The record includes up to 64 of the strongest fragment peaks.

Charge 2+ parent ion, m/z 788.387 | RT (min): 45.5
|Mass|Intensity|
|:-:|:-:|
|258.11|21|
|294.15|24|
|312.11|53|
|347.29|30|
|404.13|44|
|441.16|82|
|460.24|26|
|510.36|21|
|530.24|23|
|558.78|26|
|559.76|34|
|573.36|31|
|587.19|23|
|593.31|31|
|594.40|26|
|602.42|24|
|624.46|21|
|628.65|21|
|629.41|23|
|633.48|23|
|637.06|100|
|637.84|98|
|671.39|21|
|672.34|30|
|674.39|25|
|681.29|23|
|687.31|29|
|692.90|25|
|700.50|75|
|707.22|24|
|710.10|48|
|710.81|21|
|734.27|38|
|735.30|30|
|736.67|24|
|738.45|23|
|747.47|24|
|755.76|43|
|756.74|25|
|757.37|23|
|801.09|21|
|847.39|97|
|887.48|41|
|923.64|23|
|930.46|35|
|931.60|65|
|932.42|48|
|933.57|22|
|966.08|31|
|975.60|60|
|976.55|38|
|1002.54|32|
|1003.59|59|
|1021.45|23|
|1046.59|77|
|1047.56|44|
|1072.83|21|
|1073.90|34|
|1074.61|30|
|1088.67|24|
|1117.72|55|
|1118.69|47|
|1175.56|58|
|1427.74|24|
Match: [Formyl]-EATEAAKC[Carbamidomethyl]NLLAEK (0.85)
Protein's organism: Homo sapiens | Measured neutral mass: 1574.759 Da
Assigned peaks:
347.29 y3 +AEK
460.24 y4 +L
573.36 y5 +L
687.31 y6 +N
847.39 y7 +C[Carbamidomethyl]
975.60 y8 +K
1046.59 y9 +A
1117.72 y10 +A
559.76 y10²⁺
674.39 y12²⁺ +TE
710.10 y13²⁺ +A
530.24 b5
1003.59 b9
258.11 y2-H2O
312.11 b3-H2O
441.16 b4-H2O
976.55 y8 M+1
1047.56 y9 M+1
1118.69 y10 M+1

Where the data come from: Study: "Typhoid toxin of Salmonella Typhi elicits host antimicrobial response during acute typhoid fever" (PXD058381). Biological source: Homo sapiens. Peptides were generated by digestion with trypsin. Acquisition details: instrument LTQ Orbitrap Elite, fragmentation CID. Fragment tolerance: 0.5 m/z.